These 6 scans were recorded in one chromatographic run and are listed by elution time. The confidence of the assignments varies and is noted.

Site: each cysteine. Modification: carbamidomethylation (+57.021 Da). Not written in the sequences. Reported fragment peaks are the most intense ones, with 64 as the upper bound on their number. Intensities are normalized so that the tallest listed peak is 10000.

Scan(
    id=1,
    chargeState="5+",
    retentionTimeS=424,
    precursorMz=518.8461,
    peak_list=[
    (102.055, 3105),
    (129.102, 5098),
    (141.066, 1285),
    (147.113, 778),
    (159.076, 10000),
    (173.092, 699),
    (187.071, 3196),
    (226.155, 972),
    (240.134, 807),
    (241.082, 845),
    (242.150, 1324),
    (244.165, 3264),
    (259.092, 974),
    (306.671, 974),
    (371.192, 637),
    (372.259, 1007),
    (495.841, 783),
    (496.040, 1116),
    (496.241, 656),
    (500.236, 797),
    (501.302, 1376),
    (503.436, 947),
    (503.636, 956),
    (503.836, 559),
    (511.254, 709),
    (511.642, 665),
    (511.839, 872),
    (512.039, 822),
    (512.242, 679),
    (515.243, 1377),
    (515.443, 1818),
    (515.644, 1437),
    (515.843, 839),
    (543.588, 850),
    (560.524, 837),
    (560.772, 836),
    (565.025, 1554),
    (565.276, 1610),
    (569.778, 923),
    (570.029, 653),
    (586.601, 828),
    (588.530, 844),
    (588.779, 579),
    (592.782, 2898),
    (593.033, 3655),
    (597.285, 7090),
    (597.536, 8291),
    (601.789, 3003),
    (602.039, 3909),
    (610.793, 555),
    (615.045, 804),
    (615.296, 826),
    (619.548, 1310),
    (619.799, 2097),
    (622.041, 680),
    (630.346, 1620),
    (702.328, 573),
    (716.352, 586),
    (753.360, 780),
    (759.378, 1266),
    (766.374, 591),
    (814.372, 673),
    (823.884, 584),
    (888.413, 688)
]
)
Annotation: 129.102 -> y1-H2O, 102.055 -> a1, 515.243 -> y10^2, 242.150 -> b4^2, 306.671 -> b5^2, 240.134 -> b2-H2O, 147.113 -> y1, 371.192 -> b6^2
Best match: EKKPEELLSCADCGSSGHPSCLK with an M+1 precursor (0.30)

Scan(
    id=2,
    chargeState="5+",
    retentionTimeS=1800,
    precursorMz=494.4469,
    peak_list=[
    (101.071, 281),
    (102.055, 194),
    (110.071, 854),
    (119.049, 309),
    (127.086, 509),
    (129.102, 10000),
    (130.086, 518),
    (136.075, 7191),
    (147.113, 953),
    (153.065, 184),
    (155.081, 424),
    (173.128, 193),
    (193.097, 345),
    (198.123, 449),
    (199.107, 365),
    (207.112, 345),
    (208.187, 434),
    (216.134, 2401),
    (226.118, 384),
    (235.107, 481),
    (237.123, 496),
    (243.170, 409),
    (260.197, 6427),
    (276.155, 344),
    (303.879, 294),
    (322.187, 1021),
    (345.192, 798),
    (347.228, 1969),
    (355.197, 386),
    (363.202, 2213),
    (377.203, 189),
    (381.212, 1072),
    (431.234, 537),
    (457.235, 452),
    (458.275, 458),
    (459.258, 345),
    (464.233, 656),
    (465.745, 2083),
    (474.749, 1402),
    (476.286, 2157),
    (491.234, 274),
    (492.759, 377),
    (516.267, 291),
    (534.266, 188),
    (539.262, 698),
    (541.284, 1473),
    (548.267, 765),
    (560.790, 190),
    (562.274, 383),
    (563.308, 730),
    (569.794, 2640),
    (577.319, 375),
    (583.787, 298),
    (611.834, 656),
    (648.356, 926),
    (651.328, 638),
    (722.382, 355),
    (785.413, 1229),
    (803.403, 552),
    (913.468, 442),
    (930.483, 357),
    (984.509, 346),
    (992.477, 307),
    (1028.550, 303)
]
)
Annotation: 129.102 -> y1-H2O, 136.075 -> Imm-Y, 569.794 -> y11^2, 465.745 -> b8-H2O^2, 541.284 -> y10^2, 474.749 -> b8^2, 785.413 -> y7, 322.187 -> int. HAI, 147.113 -> y1, 648.356 -> y6, 110.071 -> Imm-H, 548.267 -> b9^2, 539.262 -> b9-H2O^2, 464.233 -> y4, 651.328 -> y12^2, 431.234 -> b7^2, 130.086 -> y1-NH3, 127.086 -> b3^3, 235.107 -> int. AY, 457.235 -> y8^2, 913.468 -> y8, 155.081 -> int. GP, 226.118 -> int. GPA, 492.759 -> y9^2, 577.319 -> y5, 930.483 -> b8-H2O, 984.509 -> y9, 207.112 -> int. AY-CO, 276.155 -> y2, 583.787 -> b10^2, 101.071 -> Imm-Q, 102.055 -> Imm-E, 560.790 -> y11-H2O^2, 377.203 -> y3
Best match: KIHVYGYSM(+15.99)AYGPAQHAISTEK with an M+1 precursor (0.99)

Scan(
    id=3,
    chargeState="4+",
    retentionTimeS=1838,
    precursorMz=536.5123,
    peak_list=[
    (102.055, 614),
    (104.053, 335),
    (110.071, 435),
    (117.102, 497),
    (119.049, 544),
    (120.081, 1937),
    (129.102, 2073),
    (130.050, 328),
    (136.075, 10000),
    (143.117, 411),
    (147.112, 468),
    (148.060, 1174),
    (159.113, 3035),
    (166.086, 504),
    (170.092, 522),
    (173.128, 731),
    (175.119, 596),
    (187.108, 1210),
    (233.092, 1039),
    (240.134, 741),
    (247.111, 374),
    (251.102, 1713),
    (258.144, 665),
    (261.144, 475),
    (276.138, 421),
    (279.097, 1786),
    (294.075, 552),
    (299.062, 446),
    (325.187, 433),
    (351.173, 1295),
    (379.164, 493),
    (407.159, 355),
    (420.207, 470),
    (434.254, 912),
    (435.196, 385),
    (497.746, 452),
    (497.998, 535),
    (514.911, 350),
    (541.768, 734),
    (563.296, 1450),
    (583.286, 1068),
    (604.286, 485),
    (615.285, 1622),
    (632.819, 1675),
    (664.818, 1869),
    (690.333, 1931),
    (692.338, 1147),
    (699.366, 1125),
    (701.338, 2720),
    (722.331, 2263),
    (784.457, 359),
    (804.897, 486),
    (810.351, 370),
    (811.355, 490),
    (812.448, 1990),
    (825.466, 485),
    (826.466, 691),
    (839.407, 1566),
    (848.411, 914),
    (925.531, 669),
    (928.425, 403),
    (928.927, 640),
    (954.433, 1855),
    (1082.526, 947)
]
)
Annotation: 159.113 -> a2, 129.102 -> y1-H2O, 120.081 -> Imm-F, 839.407 -> y14-H2O^2, 187.108 -> b2, 848.411 -> y14^2, 928.927 -> y15^2 iso1, 102.055 -> Imm-E, 804.897 -> y13^2, 147.112 -> y1, 928.425 -> y15^2
Best match: SVVCSGFEKEEEENLTRK with an M+2 precursor (0.90)

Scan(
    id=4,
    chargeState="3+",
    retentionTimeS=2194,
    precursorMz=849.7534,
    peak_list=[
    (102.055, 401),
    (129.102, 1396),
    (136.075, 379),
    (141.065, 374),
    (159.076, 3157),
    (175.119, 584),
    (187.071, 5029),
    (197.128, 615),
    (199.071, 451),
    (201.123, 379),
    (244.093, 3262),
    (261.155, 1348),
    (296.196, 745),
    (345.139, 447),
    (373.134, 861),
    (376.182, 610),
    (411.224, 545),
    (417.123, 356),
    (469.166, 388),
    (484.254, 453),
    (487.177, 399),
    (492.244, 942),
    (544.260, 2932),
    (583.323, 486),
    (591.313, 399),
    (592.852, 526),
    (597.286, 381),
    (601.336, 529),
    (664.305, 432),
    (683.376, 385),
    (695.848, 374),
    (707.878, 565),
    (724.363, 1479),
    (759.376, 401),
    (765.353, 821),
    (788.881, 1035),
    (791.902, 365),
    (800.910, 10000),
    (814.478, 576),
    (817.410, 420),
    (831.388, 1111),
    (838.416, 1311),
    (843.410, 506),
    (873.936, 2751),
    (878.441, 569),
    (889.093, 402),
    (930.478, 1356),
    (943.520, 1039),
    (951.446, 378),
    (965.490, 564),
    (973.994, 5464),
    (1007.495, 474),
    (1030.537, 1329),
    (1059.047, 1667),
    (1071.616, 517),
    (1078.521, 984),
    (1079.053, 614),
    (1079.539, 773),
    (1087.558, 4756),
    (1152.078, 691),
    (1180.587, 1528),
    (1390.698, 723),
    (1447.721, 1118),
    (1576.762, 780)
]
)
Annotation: 973.994 -> y18^2, 187.071 -> b2, 1087.558 -> y21^2, 244.093 -> b3, 159.076 -> a2, 873.936 -> y16^2, 1059.047 -> y20^2, 1180.587 -> y23^2, 724.363 -> y13^2, 129.102 -> y1-H2O, 930.478 -> y17^2, 261.155 -> y2, 1030.537 -> y19^2, 838.416 -> y15^2, 1447.721 -> y13, 788.881 -> y14^2, 1078.521 -> y9, 373.134 -> b4, 765.353 -> y6, 1576.762 -> y14, 1390.698 -> y12, 1152.078 -> y22^2, 1079.053 -> y21-NH3^2, 376.182 -> y3, 878.441 -> y7, 843.410 -> prec-H2O^3, 345.139 -> a4, 664.305 -> y5, 102.055 -> Imm-E, 487.177 -> b6, 469.166 -> b6-H2O, 201.123 -> int. LS, 695.848 -> y12^2
Best match: DAGEGGLSLAVEGPSKAEITCKDNK with an M+1 precursor (0.99)

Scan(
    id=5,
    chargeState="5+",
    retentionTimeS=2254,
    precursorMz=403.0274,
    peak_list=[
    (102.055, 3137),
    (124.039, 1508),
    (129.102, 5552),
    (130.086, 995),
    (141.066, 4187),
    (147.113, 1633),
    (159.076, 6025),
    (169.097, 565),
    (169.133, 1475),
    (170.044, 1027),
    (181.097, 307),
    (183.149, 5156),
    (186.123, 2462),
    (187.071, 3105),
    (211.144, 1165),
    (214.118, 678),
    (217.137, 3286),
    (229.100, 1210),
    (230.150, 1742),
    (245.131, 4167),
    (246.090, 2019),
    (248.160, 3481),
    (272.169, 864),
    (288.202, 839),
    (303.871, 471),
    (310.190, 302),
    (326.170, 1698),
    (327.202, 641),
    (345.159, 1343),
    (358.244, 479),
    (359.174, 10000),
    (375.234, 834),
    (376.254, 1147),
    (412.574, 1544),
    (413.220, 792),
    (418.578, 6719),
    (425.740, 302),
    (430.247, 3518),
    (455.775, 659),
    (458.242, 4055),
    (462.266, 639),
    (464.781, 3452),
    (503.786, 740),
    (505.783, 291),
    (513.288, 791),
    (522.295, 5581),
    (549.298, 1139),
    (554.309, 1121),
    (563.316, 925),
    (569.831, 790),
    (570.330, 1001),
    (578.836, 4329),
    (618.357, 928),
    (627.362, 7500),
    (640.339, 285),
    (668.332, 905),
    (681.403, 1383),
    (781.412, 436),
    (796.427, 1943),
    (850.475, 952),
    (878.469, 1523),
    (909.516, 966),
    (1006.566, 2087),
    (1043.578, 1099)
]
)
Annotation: 359.174 -> b3, 627.362 -> y11^2, 418.578 -> y11^3, 159.076 -> int. GE-CO, 522.295 -> y9^2, 129.102 -> y1-H2O, 183.149 -> int. PI-CO, 578.836 -> y10^2, 245.131 -> b2, 458.242 -> b4, 430.247 -> a4, 248.160 -> y2, 464.781 -> y8^2, 217.137 -> a2, 102.055 -> Imm-E, 187.071 -> int. GE, 186.123 -> int. NV-CO, 246.090 -> int. MN, 230.150 -> y2-H2O, 326.170 -> int. PID, 147.113 -> y1, 345.159 -> int. MNV, 211.144 -> int. PI, 376.254 -> y3, 1043.578 -> y9, 570.330 -> y10-H2O^2 iso1, 130.086 -> y1-NH3, 618.357 -> y11-H2O^2, 668.332 -> int. PIDERG, 513.288 -> y9-H2O^2, 569.831 -> y10-H2O^2, 214.118 -> int. NV, 455.775 -> y8-H2O^2, 327.202 -> int. NVI, 358.244 -> y3-H2O, 310.190 -> y8^3
Best match: IMNVIGEPIDERGPIKTK with an M+1 precursor (0.99)

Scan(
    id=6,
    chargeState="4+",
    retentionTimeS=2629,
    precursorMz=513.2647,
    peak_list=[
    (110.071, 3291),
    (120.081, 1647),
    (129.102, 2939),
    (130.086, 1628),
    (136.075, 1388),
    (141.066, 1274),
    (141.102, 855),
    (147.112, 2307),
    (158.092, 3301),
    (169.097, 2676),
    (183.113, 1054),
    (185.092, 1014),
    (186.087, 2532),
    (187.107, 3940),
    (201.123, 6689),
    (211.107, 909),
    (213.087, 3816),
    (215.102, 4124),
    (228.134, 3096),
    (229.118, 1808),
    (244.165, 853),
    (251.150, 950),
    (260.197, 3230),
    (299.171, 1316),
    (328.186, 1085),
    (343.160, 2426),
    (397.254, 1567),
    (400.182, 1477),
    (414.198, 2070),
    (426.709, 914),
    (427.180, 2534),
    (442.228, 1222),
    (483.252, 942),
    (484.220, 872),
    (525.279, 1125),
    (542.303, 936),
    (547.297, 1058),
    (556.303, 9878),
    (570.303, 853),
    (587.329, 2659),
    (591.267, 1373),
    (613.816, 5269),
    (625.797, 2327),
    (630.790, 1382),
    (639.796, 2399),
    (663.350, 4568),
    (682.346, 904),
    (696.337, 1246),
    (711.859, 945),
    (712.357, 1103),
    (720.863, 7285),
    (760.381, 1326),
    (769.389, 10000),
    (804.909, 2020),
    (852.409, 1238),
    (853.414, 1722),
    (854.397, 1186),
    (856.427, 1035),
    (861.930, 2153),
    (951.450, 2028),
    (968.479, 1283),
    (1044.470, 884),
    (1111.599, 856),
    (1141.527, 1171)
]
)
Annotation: 769.389 -> y13^2, 556.303 -> y9^2, 720.863 -> y12^2, 201.123 -> int. DI-CO, 613.816 -> y10^2, 663.350 -> y11^2, 215.102 -> b2, 187.107 -> a2, 213.087 -> int. PD, 158.092 -> int. NA-CO, 110.071 -> Imm-H, 260.197 -> y2, 228.134 -> int. IN, 129.102 -> y1-H2O, 169.097 -> int. AP, 587.329 -> y4, 427.180 -> int. PDVD, 186.087 -> int. NA, 343.160 -> int. DIN, 147.112 -> y1, 861.930 -> y15^2, 414.198 -> int. DINA, 804.909 -> y14^2, 229.118 -> int. DI, 853.414 -> y15-NH3^2, 130.086 -> y1-NH3, 397.254 -> y3, 760.381 -> y13-H2O^2, 299.171 -> int. INA, 442.228 -> b4, 712.357 -> y12-NH3^2, 328.186 -> b3, 547.297 -> y9-H2O^2, 856.427 -> y7, 185.092 -> int. PD-CO, 251.150 -> int. HL, 711.859 -> y12-H2O^2, 682.346 -> int. PDVDVR, 1111.599 -> y9, 141.102 -> int. AP-CO, 570.303 -> y4-NH3
Best match: VDINAPDVDVRGPDW(+3.99)HLK (0.90)

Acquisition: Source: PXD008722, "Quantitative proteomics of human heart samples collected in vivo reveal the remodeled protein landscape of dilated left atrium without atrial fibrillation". The analysed material came from Homo sapiens. Recorded for this sample: material: right atrium biopsy; clinical group: mitral valve regurgitation; fraction: 1. The proteins were cleaved with trypsin. MS instrument: Q Exactive | fragmentation: HCD.